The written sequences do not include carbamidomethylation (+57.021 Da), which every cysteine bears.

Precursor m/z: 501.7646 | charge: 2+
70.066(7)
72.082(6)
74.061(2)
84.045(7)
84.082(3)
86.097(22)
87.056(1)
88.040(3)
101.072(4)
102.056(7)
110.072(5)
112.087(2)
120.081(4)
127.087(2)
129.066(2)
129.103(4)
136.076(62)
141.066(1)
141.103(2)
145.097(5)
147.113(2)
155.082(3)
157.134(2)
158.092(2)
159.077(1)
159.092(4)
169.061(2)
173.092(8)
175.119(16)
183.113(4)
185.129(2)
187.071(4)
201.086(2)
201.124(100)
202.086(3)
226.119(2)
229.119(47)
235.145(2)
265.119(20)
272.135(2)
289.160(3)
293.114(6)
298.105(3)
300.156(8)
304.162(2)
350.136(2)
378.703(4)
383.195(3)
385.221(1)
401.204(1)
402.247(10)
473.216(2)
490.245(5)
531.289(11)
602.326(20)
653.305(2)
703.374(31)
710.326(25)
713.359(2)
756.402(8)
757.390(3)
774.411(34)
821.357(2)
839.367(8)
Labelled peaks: 175.119 (y1), 289.160 (y2), 402.247 (y3), 531.289 (y4), 602.326 (y5), 703.374 (y6), 774.411 (y7), 229.119 (b2), 300.156 (b3), 401.204 (b4), 158.092 (y1-17), 272.135 (y2-17), 385.221 (y3-17), 756.402 (y7-18), 757.390 (y7-17), 378.703 (y7-18^2), 383.195 (b4-18), 88.040 (a1), 201.124 (a2), 145.097 (internal-AT-28), 155.082 (internal-AT-18), 157.134 (internal-LA-28), 173.092 (internal-AT), 185.129 (internal-LA), 201.086 (internal-AE), 74.061 (T immonium), 84.045 (E-18 immonium), 86.097 (L/I immonium), 87.056 (N immonium), 102.056 (E immonium), 112.087 (R-17 immonium)
Peptide: DLATAELNR
Reliability: near certain
Formula: C41H71N13O16
Calculated monoisotopic mass: 1001.5142 Da
Precursor error: +0.5 ppm
Intensity explained: 65%
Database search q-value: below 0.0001
Protein match: NADH-quinone oxidoreductase subunit B (nuoB, A1B497)
Protein positions: 13-21
Species: Paracoccus denitrificans
Precursor neutral mass: 1001.515 Da
Residues the ladder does not order: D1-L2
Probably co-isolated: YEGYWER (2+), giving 293.114 (b2), 304.162 (y2), 350.136 (b3), 490.245 (y3), 653.305 (y4), 710.326 (y5), 839.367 (y6)

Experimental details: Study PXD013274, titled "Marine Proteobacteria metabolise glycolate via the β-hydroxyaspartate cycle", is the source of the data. This sample is of Paracoccus denitrificans PD1222 origin. Sample conditions: strain: PD1222; material: cells; time: mid-exponential phase; extract: SDS lysate, tryptic peptides (SP3). Enzymatic digestion was performed using trypsin. Measurements were performed with Q Exactive as the instrument.